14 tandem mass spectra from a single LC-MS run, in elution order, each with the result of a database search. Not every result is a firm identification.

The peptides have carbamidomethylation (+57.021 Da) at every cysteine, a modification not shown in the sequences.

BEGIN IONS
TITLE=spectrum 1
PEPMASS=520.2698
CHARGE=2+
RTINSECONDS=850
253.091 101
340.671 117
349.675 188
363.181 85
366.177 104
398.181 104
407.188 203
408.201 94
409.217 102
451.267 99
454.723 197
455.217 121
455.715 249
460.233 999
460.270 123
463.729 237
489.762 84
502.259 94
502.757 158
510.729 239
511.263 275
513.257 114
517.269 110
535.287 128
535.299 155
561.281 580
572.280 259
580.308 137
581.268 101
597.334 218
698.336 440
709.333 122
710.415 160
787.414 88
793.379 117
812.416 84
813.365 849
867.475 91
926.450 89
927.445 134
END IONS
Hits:
1. IIDHTPMGR	99%
Theoretical neutral mass: 1038.5280 Da
Intensity explained: 61%
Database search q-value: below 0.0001
Matched peaks: 363.181 y3; 460.233 y4; 561.281 y5; 698.336 y6; 349.675 y6++; 813.365 y7; 407.188 y7++; 926.450 y8; 463.729 y8++; 580.308 b5; 340.671 y6-H2O++; 398.181 y7-H2O++; 454.723 y8-H2O++; 455.217 y8-NH3++; 511.263 precursor-H2O++; 253.091 internal DH; 366.177 internal IDH

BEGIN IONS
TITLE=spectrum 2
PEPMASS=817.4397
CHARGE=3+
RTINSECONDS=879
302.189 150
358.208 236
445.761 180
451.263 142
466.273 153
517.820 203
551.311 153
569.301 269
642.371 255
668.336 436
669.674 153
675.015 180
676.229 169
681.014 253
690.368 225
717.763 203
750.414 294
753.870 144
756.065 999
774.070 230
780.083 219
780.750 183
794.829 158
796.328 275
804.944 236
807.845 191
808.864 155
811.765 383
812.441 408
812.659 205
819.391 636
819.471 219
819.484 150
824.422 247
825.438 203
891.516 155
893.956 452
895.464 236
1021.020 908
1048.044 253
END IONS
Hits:
1. IAPKPGTPGAPKPATGNAPGTPNPNK	90%
Theoretical neutral mass: 2449.3078 Da
Intensity explained: 44%
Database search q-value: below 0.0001
Matched peaks: 358.208 y3; 569.301 y5; 824.422 y8; 895.464 y9; 668.336 y14++; 1021.020 y22++; 756.065 y24+++; 819.471 b9; 445.761 b10++; 642.371 b14++; 804.944 b18-H2O++; 811.765 precursor-NH3+++; 451.263 internal PGAPK

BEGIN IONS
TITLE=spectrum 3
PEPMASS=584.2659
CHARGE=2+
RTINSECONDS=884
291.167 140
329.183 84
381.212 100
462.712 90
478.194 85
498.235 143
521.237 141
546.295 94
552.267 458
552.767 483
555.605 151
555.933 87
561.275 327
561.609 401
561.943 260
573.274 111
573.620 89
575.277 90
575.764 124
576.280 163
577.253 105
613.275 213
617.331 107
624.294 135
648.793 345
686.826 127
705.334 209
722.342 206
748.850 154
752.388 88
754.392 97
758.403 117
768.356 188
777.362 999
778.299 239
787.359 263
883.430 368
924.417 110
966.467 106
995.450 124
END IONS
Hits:
1. HM(+15.99)MFTNVSGK	90%
Theoretical neutral mass: 1166.5213 Da
Intensity explained: 25%
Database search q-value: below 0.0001
Matched peaks: 291.167 y3; 752.388 y7; 883.430 y8; 778.299 b6; 966.467 y9-CH4SO; 552.267 precursor-CH4SO++; 575.764 precursor-NH3++; 552.767 precursor-CH4SO++ isotope
Probable second peptide in the scan: AKGSIATEAHYQDAYK (3+), giving 381.212 y3; 624.294 y5; 758.403 b8; 787.359 y6; 924.417 y7

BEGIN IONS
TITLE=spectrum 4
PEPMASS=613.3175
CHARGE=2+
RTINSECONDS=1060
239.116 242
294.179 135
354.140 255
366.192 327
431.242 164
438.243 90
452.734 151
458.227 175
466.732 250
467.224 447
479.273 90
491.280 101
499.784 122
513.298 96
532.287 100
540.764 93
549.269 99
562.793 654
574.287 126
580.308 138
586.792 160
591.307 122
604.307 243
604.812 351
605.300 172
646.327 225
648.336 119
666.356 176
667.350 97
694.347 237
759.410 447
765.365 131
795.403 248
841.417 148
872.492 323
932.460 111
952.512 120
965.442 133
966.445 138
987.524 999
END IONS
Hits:
1. THDILNTHFK	99%
Theoretical neutral mass: 1224.6251 Da
Intensity explained: 69%
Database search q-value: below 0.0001
Matched peaks: 294.179 y2; 431.242 y3; 532.287 y4; 646.327 y5; 759.410 y6; 872.492 y7; 987.524 y8; 562.793 y9++; 239.116 b2; 354.140 b3; 467.224 b4; 580.308 b5; 694.347 b6; 795.403 b7; 932.460 b8; 466.732 b8++; 458.227 b8-NH3++; 666.356 a6; 604.307 precursor-H2O++; 604.812 precursor-NH3++

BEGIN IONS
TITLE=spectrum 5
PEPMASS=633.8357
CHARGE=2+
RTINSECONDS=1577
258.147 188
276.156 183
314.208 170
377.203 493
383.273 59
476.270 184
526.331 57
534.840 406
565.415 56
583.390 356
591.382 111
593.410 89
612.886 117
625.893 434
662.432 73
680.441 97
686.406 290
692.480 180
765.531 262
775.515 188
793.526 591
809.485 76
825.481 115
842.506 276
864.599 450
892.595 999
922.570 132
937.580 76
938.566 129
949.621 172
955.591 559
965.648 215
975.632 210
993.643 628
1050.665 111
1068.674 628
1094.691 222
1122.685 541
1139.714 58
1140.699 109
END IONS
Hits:
1. LDDDAVHLLQK	60%
2. something unlisted	40%
Matched peaks: 258.147 y2-NH3

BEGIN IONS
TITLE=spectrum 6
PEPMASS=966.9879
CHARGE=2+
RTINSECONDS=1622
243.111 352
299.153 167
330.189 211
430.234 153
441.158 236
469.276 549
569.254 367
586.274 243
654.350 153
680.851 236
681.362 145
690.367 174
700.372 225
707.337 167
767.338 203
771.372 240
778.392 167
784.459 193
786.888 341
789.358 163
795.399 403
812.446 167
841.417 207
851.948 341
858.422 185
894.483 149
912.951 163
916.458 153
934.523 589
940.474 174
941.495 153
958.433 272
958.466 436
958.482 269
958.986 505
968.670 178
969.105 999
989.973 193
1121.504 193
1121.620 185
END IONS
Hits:
1. TEINQLIETGKTEEEAK	90%
Theoretical neutral mass: 1931.9688 Da
Intensity explained: 38%
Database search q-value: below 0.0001
Matched peaks: 1121.504 y10; 795.399 y14++; 851.948 y15++; 916.458 y16++; 586.274 b5; 812.446 b7; 941.495 b8; 858.422 b15++; 786.888 y14-NH3++; 569.254 b5-NH3; 681.362 b6-H2O; 958.482 precursor-NH3++; 469.276 internal INQL; 958.986 precursor-NH3++ isotope

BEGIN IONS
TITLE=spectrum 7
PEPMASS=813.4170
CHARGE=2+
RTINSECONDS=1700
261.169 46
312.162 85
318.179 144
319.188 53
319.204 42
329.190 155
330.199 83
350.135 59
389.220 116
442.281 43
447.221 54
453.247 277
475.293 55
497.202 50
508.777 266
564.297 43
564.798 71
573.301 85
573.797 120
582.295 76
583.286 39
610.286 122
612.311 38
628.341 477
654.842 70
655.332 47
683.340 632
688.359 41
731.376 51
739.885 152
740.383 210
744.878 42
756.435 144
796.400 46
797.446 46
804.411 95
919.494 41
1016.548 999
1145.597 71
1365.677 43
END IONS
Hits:
1. FIGYEPYKGEIPGR	99%
Theoretical neutral mass: 1624.8249 Da
Intensity explained: 82%
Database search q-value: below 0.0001
Matched peaks: 329.190 y3; 442.281 y4; 628.341 y6; 756.435 y7; 919.494 y8; 1016.548 y9; 508.777 y9++; 1145.597 y10; 573.301 y10++; 654.842 y11++; 1365.677 y12; 683.340 y12++; 739.885 y13++; 318.179 b3; 610.286 b5; 312.162 y3-NH3; 564.297 y10-H2O++; 564.798 y10-NH3++; 731.376 y13-NH3++; 582.295 a5; 804.411 precursor-H2O++; 350.135 internal GYE; 389.220 internal PYK; 573.797 y10++ isotope; 740.383 y13++ isotope

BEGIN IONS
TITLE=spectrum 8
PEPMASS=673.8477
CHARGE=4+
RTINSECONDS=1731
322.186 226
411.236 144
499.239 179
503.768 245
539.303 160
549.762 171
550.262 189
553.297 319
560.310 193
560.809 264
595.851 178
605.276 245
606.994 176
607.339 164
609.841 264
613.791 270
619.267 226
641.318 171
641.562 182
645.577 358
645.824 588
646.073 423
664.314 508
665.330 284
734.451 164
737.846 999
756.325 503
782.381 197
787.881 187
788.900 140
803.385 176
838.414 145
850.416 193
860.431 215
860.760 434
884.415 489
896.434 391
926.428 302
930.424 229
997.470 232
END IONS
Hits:
1. IPANKPIVGDNVFTQTAGIHADGDNK	90%
Theoretical neutral mass: 2691.3616 Da
Intensity explained: 66%
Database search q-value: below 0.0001
Matched peaks: 619.267 y6; 756.325 y7; 926.428 y9; 997.470 y10; 499.239 y10++; 549.762 y11++; 613.791 y12++; 664.314 y13++; 737.846 y14++; 930.424 y18++; 860.431 y25+++; 645.577 y25++++; 734.451 b7; 560.310 b11++; 609.841 b12++; 605.276 y12-NH3++; 322.186 internal IHA; 411.236 internal PANK; 550.262 y11++ isotope; 560.809 b11++ isotope; 645.824 y25++++ isotope; 646.073 y25++++ 2nd isotope; 860.760 y25+++ isotope

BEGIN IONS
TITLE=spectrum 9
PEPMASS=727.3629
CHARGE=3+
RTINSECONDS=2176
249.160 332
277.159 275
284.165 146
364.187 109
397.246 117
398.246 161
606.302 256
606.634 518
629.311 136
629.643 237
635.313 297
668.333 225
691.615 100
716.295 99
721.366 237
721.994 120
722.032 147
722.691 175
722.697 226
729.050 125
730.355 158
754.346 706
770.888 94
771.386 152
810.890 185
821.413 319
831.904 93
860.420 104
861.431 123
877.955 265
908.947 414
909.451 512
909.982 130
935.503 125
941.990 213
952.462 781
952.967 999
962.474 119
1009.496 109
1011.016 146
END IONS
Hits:
1. YISPVIPDEIDDDREYIK	90%
Theoretical neutral mass: 2179.0685 Da
Intensity explained: 60%
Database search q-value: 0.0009
Matched peaks: 754.346 y12++; 810.890 y13++; 860.420 y14++; 908.947 y15++; 606.302 y15+++; 952.462 y16++; 635.313 y16+++; 277.159 b2; 364.187 b3; 249.160 a2; 721.366 precursor-H2O+++; 397.246 internal ISPV; 606.634 y15+++ isotope; 909.451 y15++ isotope; 952.967 y16++ isotope

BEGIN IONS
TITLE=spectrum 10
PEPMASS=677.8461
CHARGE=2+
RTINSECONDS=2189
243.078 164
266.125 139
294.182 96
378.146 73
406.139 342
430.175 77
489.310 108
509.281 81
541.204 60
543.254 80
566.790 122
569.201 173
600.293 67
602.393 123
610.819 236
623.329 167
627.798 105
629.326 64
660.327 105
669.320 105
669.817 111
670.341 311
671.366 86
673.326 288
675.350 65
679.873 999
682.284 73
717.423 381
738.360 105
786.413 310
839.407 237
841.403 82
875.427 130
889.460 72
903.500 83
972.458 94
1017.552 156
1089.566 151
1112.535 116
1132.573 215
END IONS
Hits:
1. GHAPDNIVAWFK	90%
Theoretical neutral mass: 1353.6830 Da
Intensity explained: 8%
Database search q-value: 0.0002
Matched peaks: 294.182 y2; 1089.566 y9; 266.125 b3; 875.427 b9

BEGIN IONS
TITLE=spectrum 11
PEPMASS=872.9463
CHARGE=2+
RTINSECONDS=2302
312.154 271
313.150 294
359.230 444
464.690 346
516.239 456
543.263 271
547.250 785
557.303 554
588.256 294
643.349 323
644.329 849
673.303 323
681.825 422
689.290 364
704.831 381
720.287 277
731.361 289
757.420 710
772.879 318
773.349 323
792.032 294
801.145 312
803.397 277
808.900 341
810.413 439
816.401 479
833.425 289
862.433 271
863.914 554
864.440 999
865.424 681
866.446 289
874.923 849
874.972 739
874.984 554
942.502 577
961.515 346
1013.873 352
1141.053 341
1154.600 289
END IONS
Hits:
1. MTTLNELNAISPIDGR	90%
Theoretical neutral mass: 1743.8825 Da
Intensity explained: 24%
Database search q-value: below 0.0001
Matched peaks: 557.303 y5; 644.329 y6; 757.420 y7; 942.502 y9; 803.397 b7; 543.263 b5-H2O; 864.440 precursor-NH3++

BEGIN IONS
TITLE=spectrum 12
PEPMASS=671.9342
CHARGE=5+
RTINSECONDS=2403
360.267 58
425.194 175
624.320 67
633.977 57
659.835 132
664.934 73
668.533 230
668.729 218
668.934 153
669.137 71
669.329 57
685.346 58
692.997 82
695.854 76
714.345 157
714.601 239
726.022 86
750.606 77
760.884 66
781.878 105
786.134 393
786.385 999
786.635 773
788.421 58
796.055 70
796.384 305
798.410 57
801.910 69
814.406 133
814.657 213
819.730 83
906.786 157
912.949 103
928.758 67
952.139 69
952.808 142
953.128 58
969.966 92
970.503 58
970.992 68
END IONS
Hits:
1. TLTWHFIAPNVHDFTWAADKEYTHDIVK	90%
Theoretical neutral mass: 3354.6462 Da
Intensity explained: 39%
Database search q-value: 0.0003
Matched peaks: 624.320 y10++; 659.835 y11++; 969.966 y16++; 796.055 y20+++; 819.730 y21+++; 952.139 y24+++; 786.385 b6; 970.503 b8; 668.533 precursor-NH3^5; 425.194 internal TWH; 668.729 precursor-NH3^5 isotope; 668.934 precursor-NH3^5 2nd isotope; 669.137 precursor-NH3^5 3rd isotope

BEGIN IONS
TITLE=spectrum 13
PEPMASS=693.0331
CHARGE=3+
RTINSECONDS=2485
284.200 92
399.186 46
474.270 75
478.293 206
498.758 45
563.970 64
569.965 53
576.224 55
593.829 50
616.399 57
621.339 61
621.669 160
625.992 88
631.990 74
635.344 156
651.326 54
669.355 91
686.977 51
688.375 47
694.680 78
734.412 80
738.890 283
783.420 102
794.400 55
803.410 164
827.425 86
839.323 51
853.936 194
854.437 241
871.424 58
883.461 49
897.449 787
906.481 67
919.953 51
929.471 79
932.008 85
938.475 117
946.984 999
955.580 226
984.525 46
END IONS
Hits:
1. AIVSTEFENMPIEDILKK	90%
Theoretical neutral mass: 2076.0813 Da
Intensity explained: 63%
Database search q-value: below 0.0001
Matched peaks: 616.399 y5; 955.580 y8; 478.293 y8++; 738.890 y12++; 803.410 y13++; 853.936 y14++; 897.449 y15++; 946.984 y16++; 669.355 y17+++; 794.400 y13-H2O++; 938.475 y16-NH3++; 854.437 y14++ isotope

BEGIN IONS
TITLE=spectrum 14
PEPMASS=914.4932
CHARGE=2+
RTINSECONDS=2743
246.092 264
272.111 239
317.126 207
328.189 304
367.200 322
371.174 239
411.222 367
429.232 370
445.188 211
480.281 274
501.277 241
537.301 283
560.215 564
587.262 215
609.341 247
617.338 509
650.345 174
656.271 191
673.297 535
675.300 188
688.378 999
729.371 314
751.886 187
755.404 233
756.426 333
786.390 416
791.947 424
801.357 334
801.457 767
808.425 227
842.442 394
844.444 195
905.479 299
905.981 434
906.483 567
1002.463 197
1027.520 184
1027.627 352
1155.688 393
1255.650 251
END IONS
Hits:
1. NMAQDIQLLIAHLGYK	99%
Theoretical neutral mass: 1826.9713 Da
Intensity explained: 61%
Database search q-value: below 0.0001
Matched peaks: 367.200 y3; 480.281 y4; 617.338 y5; 688.378 y6; 801.457 y7; 1027.627 y9; 1155.688 y10; 756.426 y13++; 791.947 y14++; 246.092 b2; 317.126 b3; 445.188 b4; 560.215 b5; 673.297 b6; 801.357 b7; 1027.520 b9; 656.271 b6-NH3; 905.479 precursor-H2O++; 905.981 precursor-NH3++; 906.483 precursor-NH3++ isotope
Probable second peptide in the scan: DVLTFGQNLSFAYINK (2+), giving 328.189 b3; 429.232 b4; 537.301 y4; 755.404 y6; 842.442 y7

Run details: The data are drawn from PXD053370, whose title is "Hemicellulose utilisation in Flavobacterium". Taxonomy: Flavobacterium sp. F52. Sample conditions: strain: DSM2064 (UW101); material: whole cells; medium: minimal A medium with xyloglucan. Peptides were produced with trypsin as the protease. Mass spectrometer: Orbitrap Fusion.